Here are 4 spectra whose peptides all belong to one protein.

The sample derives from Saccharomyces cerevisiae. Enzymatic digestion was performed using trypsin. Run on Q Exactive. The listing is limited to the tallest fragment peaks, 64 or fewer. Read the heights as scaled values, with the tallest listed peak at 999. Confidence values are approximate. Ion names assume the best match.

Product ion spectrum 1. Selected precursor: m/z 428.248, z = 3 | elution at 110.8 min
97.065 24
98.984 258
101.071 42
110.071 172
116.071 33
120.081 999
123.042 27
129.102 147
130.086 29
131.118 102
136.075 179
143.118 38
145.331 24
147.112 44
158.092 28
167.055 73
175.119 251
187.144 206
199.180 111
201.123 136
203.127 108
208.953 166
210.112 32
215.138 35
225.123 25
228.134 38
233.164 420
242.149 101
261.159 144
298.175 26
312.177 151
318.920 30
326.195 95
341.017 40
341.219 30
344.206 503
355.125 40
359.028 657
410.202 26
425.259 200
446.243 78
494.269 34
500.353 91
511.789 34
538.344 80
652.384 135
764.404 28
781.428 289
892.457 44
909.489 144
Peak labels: 175.119 (y(1)), 312.177 (y(2)), 425.259 (y(3)), 538.344 (y(4)), 652.384 (y(5)), 781.428 (y(6)), 909.489 (y(7)), 511.789 (y(8)++), 261.159 (b(2)), 158.092 (y(1)-NH3), 764.404 (y(6)-NH3), 892.457 (y(7)-NH3), 446.243 (y(7)-H2O++), 233.164 (a(2)), 228.134 (internal NL), 242.149 (internal LQ), 341.219 (internal NLL), 101.071 (imm. Q), 110.071 (imm. H), 120.081 (imm. F)
Match: FLLQENLLHR
Match confidence: 99%

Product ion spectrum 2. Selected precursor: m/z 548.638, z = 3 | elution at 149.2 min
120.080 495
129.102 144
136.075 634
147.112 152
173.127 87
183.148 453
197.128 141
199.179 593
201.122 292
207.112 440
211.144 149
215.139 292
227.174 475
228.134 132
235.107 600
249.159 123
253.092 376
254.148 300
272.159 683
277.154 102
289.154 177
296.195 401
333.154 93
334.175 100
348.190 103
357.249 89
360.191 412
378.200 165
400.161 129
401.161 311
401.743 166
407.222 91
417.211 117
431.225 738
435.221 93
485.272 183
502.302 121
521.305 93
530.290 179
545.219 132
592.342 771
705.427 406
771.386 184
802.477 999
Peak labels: 147.112 (y(1)), 521.305 (y(4)), 592.342 (y(5)), 705.427 (y(6)), 802.477 (y(7)), 401.743 (y(7)++), 227.174 (b(2)), 771.386 (b(7)), 129.102 (y(1)-H2O), 199.179 (a(2)), 333.154 (internal ANF), 120.080 (imm. F)
Match: IIINSDDAPIANFLK
Match confidence: 99%

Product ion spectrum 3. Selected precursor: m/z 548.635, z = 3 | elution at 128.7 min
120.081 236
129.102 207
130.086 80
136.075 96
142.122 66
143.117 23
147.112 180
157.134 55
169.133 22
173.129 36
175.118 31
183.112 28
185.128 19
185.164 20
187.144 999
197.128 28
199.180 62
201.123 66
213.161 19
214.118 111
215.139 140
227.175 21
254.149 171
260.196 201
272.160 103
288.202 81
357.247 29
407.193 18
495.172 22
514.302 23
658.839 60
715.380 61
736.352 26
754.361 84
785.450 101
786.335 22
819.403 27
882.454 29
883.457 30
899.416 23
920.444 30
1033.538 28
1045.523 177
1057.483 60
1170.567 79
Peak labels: 147.112 (y(1)), 260.196 (y(2)), 754.361 (y(6)), 882.454 (y(7)), 1045.523 (y(8)), 658.839 (y(11)++), 715.380 (y(12)++), 215.139 (b(2)), 129.102 (y(1)-H2O), 130.086 (y(1)-NH3), 736.352 (y(6)-H2O), 197.128 (b(2)-H2O), 187.144 (a(2)), 157.134 (internal AI-CO), 173.129 (internal LS-CO), 183.112 (internal LS-H2O), 185.128 (internal AI), 199.180 (internal IL-CO), 201.123 (internal LS), 227.175 (internal IL), 254.149 (internal LSA-H2O), 272.160 (internal LSA), 407.193 (internal YKD), 495.172 (internal DTYD), 136.075 (imm. Y), 883.457 (y(7) isotope)
Match: TILSAIYKDTYDIK
Match confidence: 99%

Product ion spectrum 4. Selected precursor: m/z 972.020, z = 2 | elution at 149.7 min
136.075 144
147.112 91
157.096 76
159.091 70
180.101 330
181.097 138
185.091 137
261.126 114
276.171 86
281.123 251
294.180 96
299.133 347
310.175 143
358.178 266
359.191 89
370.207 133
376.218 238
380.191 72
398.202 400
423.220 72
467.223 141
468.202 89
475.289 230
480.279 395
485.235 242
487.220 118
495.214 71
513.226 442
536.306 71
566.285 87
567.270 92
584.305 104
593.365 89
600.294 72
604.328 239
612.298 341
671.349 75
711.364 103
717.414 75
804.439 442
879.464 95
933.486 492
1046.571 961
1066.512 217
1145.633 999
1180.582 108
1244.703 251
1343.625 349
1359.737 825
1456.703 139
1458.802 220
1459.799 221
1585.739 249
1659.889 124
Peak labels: 147.112 (y(1)), 376.218 (y(3)), 475.289 (y(4)), 604.328 (y(5)), 717.414 (y(6)), 804.439 (y(7)), 933.486 (y(8)), 1046.571 (y(9)), 1145.633 (y(10)), 1244.703 (y(11)), 1359.737 (y(12)), 1458.802 (y(13)), 1659.889 (y(15)), 485.235 (b(5)), 584.305 (b(6)), 359.191 (y(3)-NH3), 467.223 (b(5)-H2O), 468.202 (b(5)-NH3), 566.285 (b(6)-H2O), 567.270 (b(6)-NH3), 879.464 (b(9)-H2O), 157.096 (internal SP-CO), 185.091 (internal SP), 281.123 (internal PSN-H2O), 299.133 (internal PSN), 398.202 (internal PSNV), 513.226 (internal PSNVD), 612.298 (internal PSNVDV), 1459.799 (y(13) isotope)
Match: VSPSNVDVVLESLEVQTK
Match confidence: 99%

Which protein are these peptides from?
General negative regulator of transcription subunit 1 (CDC39, P25655).